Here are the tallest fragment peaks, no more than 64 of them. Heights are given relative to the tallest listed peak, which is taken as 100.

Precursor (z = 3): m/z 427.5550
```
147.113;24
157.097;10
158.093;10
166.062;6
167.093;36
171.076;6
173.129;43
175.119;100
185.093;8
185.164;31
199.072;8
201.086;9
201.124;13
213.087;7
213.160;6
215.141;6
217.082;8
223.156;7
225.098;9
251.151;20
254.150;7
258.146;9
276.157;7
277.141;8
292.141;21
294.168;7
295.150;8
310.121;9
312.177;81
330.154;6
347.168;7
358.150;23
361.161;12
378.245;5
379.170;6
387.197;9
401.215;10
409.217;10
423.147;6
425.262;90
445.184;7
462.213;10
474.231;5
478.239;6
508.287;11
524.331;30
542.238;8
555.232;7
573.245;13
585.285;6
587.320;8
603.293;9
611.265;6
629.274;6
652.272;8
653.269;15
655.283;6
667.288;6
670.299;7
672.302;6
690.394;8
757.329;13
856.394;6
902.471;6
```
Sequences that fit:
* SPH[Carbamidomethyl]YSQVIHR (prob. 0.70)
* [Carbamidomethyl]-SPHYSQVIHR (prob. 0.20)
The doubt is over which residue is modified.
Source protein: Methanethiol oxidase (Selenbp1, Q8VIF7); Residues: 53-62
Identified fragments (top candidate): y1 at 175.12, y3 at 425.26, y2 at 312.18, int. VI-CO at 185.16, y4 at 524.33, int. H[Carbamidomethyl]Y at 358.15, int. PH[Carbamidomethyl] at 292.14, int. IH at 251.15, int. H[Carbamidomethyl]YSQ at 573.25, b6 at 757.33, b3-H2O at 361.16, y1-NH3 at 158.09, a2 at 157.10, b2 at 185.09, b4 at 542.24, y2-NH3 at 295.15, int. H[Carbamidomethyl]YS at 445.18, int. IH-CO at 223.16, y2-H2O at 294.17, int. H[Carbamidomethyl]Y-CO at 330.15, b5 at 629.27, b3 at 379.17, b5-H2O at 611.27, b7 at 856.39, int. VI at 213.16, y7 at 902.47

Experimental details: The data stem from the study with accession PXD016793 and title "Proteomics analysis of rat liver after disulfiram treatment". Taxon: Rattus norvegicus. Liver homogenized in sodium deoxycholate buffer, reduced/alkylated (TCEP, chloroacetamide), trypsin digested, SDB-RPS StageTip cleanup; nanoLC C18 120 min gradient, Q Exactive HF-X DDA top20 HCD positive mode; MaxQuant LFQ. Protease for the digest: trypsin. Peptide fragmentation: HCD.